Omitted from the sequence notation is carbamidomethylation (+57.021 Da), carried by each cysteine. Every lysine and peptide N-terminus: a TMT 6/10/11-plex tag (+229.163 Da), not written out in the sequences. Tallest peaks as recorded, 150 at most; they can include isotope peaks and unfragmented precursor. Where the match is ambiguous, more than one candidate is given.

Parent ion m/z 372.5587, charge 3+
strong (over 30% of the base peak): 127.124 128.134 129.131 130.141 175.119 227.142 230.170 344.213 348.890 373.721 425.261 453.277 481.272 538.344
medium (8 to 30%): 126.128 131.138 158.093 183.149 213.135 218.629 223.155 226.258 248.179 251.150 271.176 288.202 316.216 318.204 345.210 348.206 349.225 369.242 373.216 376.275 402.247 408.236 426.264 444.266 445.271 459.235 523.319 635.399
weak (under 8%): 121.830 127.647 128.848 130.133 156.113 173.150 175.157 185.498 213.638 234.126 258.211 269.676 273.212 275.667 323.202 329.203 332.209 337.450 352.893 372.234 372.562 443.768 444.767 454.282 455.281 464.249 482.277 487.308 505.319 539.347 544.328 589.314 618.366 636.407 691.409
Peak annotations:
mz,ion
175.119,y(1) +R
288.202,y(2) +I
425.261,y(3) +H
213.135,y(3)++
538.344,y(4) +L
269.676,y(4)++
635.399,y(5) +P
318.204,y(5)++
344.213,b(1) +N
481.272,b(2) +H
691.409,b(4) +PL
158.093,y(1)-NH3
271.176,y(2)-NH3
408.236,y(3)-NH3
618.366,y(5)-NH3
464.249,b(2)-NH3
316.216,a(1)
453.277,a(2)
372.562,parent+++
223.155,internal LH-CO
251.150,internal LH
348.206,internal HPL
230.170,tag ion
126.128,tag reporter
127.124,tag reporter
128.134,tag reporter
129.131,tag reporter
130.133,tag reporter
130.141,tag reporter
131.138,tag reporter
213.638,y(3)++ iso1
426.264,y(3) iso1
454.282,a(2) iso1
482.277,b(2) iso1
539.347,y(4) iso1
636.407,y(5) iso1
Call: NHPLHIR (confidence 0.99)
PTMs: only the fixed ones
Elemental formula: C47[13C]4H83N16[15N]O11
Calculated monoisotopic mass: 1114.6563 Da
Precursor mass error: -1.8 ppm
Matched intensity: 63%
Backbone bonds with an ion: 6 of 6
Observed mass: 1114.654 Da
Stretches of unproven order: none

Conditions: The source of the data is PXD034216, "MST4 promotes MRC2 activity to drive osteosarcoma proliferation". Species of origin: Homo sapiens. The protease here was trypsin. Spectra from Orbitrap Fusion, fragmentation method HCD.